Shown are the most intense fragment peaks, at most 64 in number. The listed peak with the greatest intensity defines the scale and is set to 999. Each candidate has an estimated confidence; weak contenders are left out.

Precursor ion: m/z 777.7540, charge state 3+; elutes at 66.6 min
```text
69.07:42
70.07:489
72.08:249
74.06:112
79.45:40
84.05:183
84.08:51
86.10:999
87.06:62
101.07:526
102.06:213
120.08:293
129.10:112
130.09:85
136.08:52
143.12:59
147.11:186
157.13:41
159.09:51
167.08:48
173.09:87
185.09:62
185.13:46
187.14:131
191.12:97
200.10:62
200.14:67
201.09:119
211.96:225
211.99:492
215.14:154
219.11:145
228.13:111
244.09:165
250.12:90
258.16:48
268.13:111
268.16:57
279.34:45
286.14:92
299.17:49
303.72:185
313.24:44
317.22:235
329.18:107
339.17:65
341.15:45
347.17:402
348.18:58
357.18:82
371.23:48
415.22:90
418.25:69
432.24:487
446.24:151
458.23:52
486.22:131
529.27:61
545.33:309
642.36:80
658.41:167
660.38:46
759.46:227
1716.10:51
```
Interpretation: FAQVTINEPSTAEAITILN[+0.9840]GIK 0.90
Backbone bonds with an ion: 10 of 21; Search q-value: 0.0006; Source protein: ATP-binding subunit ClpA (ClpA) (FTRO_0050940, A0A3F3H046); Protein's organism: Fructobacillus tropaeoli
Labelled peaks:
mz,ion
147.11,y1
74.06,y1^2+
317.22,y3
432.24,y4
545.33,y5
658.41,y6
759.46,y7
219.11,b2
347.17,b3
446.24,b4
660.38,b6
129.10,y1-H2O
130.09,y1-NH3
415.22,y4-NH3
371.23,y7-H2O^2+
529.27,b5-H2O
642.36,b6-H2O
191.12,a2
418.25,a4
157.13,internal AI-CO
167.08,internal PS-H2O
173.09,internal TA
185.09,internal PS
185.13,internal AI
187.14,internal TI-CO
200.10,internal AQ
200.14,internal QV-CO
201.09,internal AE
215.14,internal TI
228.13,internal QV
244.09,internal NE
268.13,internal PST-H2O
286.14,internal PST
299.17,internal AQV
329.18,internal QVT
341.15,internal NEP
458.23,internal TINE
486.22,internal PSTAE
70.07,imm(P)
72.08,imm(V)
84.05,imm(E-H2O)
84.08,imm(K-NH3)
86.10,imm(L/I)
87.06,imm(N)
101.07,imm(Q)
102.06,imm(E)
120.08,imm(F)

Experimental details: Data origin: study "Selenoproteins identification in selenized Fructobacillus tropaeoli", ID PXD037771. Taxon: Fructobacillus tropaeoli. Conditions of this sample: strain: CRL 2034; material: cell-free extract; medium: MRSf; time: 24 h growth; extract: size-exclusion chromatography selenium peak fraction, trypsin digest. Proteolysis: trypsin. For these measurements the instrument was Q Exactive HF and fragmentation was done by HCD.